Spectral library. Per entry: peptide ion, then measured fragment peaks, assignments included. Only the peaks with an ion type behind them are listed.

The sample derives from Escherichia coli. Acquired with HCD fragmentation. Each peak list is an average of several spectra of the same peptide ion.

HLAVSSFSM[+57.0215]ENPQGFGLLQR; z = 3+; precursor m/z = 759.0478
175.118(17)(y1)  185.128(9)(internal LA)  223.155(60)(a2)  226.118(14)(internal PQ)  251.149(71)(b2)
283.139(6)(internal PQG)  303.177(5)(y2)  304.176(21)(b3-H2O)  322.186(14)(b3)  416.261(6)(y3)
421.254(10)(b4)  508.286(19)(b5)  577.309(6)(b6-H2O)  586.366(16)(y5)  724.378(16)(b7-H2O)
733.435(9)(y6)  742.385(8)(b7)  790.455(48)(y7)  901.487(10)(y8-NH3)  918.513(18)(y8)
998.542(6)(y9-NH3)  1015.565(100)(y9)  1129.605(6)(y10)  1240.640(4)(y11-H2O)
P(correct): 0.95

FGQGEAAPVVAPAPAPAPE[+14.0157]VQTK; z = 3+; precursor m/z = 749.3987
169.134(7)(internal PV-CO)  197.129(10)(internal PV)  266.150(10)(internal PAP)  296.197(9)(internal PVV)  333.156(6)(b3)
358.203(23)(y6++)  376.219(6)(y3)  442.248(42)(y8++)  475.290(7)(y4)  477.766(6)(y9++)
508.274(8)(internal PAPE[+14.0157]V)  526.292(23)(y10++)  590.259(6)(b6)  610.337(5)(y12++)  636.336(7)(internal PAPE[+14.0157]VQ)
643.282(13)(b7-H2O)  661.293(25)(b7)  715.401(75)(y6)  758.349(9)(b8)  786.435(11)(y7)
857.416(45)(b9)  883.489(100)(y8)  954.521(13)(y9)  956.486(24)(b10)  1009.515(5)(b11-H2O)
1027.525(28)(b11)  1051.578(73)(y10)  1122.616(8)(y11)  1195.613(7)(b13)  1219.667(33)(y12)
P(correct): 0.99